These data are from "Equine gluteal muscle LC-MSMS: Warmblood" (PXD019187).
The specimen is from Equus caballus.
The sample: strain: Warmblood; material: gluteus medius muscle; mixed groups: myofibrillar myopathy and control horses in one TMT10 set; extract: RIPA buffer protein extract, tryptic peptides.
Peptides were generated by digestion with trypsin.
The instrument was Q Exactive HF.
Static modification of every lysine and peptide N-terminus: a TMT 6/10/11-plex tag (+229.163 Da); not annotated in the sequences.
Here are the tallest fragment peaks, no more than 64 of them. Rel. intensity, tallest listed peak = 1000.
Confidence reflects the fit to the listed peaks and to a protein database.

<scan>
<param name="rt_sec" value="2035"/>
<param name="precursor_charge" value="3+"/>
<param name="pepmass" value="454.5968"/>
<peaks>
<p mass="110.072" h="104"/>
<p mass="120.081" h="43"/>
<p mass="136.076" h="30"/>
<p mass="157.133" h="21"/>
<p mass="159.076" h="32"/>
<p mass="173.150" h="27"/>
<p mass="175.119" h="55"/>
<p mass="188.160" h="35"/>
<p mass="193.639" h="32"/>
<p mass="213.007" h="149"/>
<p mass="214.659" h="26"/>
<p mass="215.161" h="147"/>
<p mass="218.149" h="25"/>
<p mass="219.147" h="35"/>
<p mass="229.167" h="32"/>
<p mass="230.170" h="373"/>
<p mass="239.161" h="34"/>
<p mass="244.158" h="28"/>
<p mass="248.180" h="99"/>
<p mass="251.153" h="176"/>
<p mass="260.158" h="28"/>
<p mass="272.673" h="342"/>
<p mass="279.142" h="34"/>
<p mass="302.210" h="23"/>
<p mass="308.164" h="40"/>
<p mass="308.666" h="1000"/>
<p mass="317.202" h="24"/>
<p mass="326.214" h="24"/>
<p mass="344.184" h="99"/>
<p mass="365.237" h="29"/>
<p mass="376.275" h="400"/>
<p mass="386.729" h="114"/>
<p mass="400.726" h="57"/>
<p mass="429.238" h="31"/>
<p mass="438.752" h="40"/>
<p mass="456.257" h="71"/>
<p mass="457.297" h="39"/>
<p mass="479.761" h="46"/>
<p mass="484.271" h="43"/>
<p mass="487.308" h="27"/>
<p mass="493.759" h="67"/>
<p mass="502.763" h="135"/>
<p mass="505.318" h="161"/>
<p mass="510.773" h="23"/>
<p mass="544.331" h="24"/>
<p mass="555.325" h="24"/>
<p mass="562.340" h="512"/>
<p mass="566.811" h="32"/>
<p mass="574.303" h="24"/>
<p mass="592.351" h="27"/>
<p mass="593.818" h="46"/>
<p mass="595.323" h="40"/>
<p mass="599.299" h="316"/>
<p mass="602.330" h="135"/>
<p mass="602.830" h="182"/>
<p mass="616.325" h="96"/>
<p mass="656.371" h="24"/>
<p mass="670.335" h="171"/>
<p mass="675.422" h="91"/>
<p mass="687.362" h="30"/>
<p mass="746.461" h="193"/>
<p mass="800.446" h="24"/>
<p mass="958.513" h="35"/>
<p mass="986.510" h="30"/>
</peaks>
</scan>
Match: RDDALGEK (confident, 99%)
Chemical formula: C52[13C]8H102N14[15N]2O19; Calculated mass: 1360.7716 Da; Share of listed intensity explained: 62%; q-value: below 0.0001; Organism: Equus caballus
Fragment annotation:
376.275,y1
505.318,y2
562.340,y3
675.422,y4
746.461,y5
193.639,b1++
251.153,b2++
616.325,b3
308.666,b3++
687.362,b4
344.184,b4++
800.446,b5
400.726,b5++
429.238,b6++
986.510,b7
493.759,b7++
487.308,y2-H2O
244.158,y2-H2O++
544.331,y3-H2O
484.271,b2-NH3
599.299,b3-NH3
670.335,b4-NH3
958.513,a7
230.170,intact tag